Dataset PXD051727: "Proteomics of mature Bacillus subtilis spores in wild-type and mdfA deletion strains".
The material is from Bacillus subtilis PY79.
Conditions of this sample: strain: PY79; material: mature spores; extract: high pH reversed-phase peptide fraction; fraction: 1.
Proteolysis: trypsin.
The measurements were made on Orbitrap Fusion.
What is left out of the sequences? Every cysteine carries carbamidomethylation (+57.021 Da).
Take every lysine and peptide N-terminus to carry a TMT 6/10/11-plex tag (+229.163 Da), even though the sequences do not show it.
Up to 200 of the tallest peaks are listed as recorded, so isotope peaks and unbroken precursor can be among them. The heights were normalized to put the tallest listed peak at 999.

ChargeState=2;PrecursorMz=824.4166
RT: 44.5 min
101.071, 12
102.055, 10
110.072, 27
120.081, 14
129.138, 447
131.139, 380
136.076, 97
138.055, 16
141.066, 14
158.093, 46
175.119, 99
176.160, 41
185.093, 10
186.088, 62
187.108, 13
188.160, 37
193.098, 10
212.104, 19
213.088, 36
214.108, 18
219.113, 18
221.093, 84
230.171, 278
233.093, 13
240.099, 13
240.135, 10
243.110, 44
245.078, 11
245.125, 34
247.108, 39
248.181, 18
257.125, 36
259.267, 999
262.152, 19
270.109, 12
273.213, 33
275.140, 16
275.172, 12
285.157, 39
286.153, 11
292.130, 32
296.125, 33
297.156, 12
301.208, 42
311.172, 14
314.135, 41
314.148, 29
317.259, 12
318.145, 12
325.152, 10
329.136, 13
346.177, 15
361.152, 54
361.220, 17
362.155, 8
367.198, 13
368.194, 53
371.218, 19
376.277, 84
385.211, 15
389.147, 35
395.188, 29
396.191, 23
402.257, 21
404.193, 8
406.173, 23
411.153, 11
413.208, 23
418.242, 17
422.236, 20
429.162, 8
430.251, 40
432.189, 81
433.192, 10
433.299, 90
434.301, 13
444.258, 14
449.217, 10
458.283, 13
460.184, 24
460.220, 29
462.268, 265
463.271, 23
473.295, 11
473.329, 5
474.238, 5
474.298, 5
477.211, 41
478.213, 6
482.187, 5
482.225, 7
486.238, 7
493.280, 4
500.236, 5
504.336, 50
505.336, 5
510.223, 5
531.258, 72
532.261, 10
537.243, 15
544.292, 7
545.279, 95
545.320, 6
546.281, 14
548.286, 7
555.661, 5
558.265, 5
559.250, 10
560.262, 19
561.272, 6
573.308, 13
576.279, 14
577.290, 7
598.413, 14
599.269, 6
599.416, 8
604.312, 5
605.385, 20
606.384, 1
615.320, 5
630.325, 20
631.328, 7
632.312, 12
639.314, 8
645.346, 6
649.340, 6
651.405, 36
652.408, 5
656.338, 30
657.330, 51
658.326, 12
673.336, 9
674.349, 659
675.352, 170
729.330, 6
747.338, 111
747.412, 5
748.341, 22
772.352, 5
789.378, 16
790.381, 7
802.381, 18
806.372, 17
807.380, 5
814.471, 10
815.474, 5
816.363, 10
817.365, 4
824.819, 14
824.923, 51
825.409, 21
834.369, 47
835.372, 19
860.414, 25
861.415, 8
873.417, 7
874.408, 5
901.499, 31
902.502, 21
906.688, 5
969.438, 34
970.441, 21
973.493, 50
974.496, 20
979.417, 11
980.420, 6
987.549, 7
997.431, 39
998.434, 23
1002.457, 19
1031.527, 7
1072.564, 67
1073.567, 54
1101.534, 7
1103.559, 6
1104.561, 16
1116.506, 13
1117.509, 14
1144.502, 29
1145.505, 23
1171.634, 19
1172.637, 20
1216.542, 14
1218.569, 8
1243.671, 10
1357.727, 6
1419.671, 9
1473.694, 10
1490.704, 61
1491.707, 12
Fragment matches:
102.055	immonium E
120.081	immonium F
129.138	tag reporter
131.139	tag reporter
136.076	immonium Y
230.171	intact tag
273.213	a1+
301.208	b1+
376.277	y1+
402.257	a2+
430.251	b2+
433.299	y2+
434.301	y2+ isotope
504.336	y3+
505.336	y3+ isotope
545.279	b3+
546.281	b3+ isotope
604.312	a4+
632.312	b4+
651.405	y4+
652.408	y4+ isotope
729.330	b5-H2O+
747.338	b5+
748.341	b5+ isotope
806.372	a6+
807.380	a6+ isotope
814.471	y5+
815.474	y5+ isotope
816.363	b6-H2O+
817.365	b6-H2O+ isotope
834.369	b6+
835.372	b6+ isotope
901.499	y6+
902.502	y6+ isotope
969.438	a7+
970.441	a7+ isotope
979.417	b7-H2O+
980.420	b7-H2O+ isotope
997.431	b7+
998.434	b7+ isotope
1103.559	y8+
1116.506	a8+
1117.509	a8+ isotope
1144.502	b8+
1145.505	b8+ isotope
Putative peptide: AEDSDSYFAGK
Confidence: very strong
Mods: only the fixed ones
Theoretical neutral mass: 1646.8194 Da
Matched intensity: 32%
Species: Bacillus subtilis
Observed mass: 1646.819 Da
Order not fixed by the main ion series: none